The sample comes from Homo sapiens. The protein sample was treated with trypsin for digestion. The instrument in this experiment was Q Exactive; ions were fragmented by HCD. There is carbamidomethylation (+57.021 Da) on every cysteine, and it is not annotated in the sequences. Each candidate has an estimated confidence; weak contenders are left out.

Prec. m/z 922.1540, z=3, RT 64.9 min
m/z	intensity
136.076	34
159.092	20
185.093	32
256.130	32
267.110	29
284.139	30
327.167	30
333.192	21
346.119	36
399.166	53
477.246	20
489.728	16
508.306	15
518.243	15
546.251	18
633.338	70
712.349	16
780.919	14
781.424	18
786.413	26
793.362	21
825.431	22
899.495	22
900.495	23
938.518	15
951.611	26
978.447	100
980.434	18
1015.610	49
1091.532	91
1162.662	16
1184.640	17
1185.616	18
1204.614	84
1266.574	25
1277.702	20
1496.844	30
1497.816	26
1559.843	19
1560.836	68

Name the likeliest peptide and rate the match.
HEPIGVCGQIIPWN[Deamidated]FPLVM[Oxidation]LIWK 0.90; else HEPIGVCGQIIPWN[Deamidated]FP[Oxidation]LVMLIWK 0.05

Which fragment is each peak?
333.192 (y2 +WK), 1015.610 (y8), 508.306 (y8++), 1162.662 (y9 +F), 1277.702 (y10 +N[Deamidated]), 1560.836 (y12 +PW), 780.919 (y12++), 267.110 (b2 +HE), 477.246 (b4 +PI), 633.338 (b6 +GV), 793.362 (b7 +C), 978.447 (b9 +GQ), 489.728 (b9++), 1091.532 (b10 +I), 1204.614 (b11 +I), 951.611 (y8-CH4SO), 284.139 (internal PW), 346.119 (internal CGQ), 399.166 (internal PWN[Deamidated]), 159.092 (imm(W)), 781.424 (y12++ isotope)

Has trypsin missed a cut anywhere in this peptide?
None.

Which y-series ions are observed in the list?
y2, y8, y9, y10 and y12.

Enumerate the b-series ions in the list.
b2, b4, b6, b7, b9, b10 and b11.